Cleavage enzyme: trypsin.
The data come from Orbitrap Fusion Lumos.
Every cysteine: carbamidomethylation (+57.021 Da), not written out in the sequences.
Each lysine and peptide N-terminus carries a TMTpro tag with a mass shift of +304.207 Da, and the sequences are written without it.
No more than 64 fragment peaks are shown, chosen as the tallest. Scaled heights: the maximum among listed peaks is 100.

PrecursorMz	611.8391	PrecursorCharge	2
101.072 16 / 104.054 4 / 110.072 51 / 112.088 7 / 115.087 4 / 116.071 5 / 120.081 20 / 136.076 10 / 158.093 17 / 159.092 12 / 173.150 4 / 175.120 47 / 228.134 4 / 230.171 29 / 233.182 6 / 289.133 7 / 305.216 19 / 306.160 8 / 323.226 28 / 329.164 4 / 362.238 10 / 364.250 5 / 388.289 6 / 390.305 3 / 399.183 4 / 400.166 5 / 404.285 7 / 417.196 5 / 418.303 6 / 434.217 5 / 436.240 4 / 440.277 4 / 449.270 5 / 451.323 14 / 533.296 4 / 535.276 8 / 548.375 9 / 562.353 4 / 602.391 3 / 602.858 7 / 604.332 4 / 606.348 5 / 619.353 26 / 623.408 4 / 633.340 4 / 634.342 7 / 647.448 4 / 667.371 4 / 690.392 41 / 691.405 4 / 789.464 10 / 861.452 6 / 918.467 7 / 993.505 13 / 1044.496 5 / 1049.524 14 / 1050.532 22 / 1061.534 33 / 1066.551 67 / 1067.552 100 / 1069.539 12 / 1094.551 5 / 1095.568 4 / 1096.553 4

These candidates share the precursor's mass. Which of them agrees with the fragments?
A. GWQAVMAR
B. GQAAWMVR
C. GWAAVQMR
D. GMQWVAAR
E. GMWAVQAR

Best fit: C

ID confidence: very high, 99%
Peak identities:
imm. Q 101.072
imm. M 104.054
imm. R-NH3 112.088
y1-NH3+ 158.093
imm. W 159.092
y1+ 175.120
y2-NH3+ 289.133
tag ion 305.216
y2+ 306.160
internal WAA 329.164
b1+ 362.238
y3-NH3+ 417.196
y3+ 434.217
y4+ 533.296
y5+ 604.332
b3+ 619.353
b4+ 690.392
b5+ 789.464
y7+ 861.452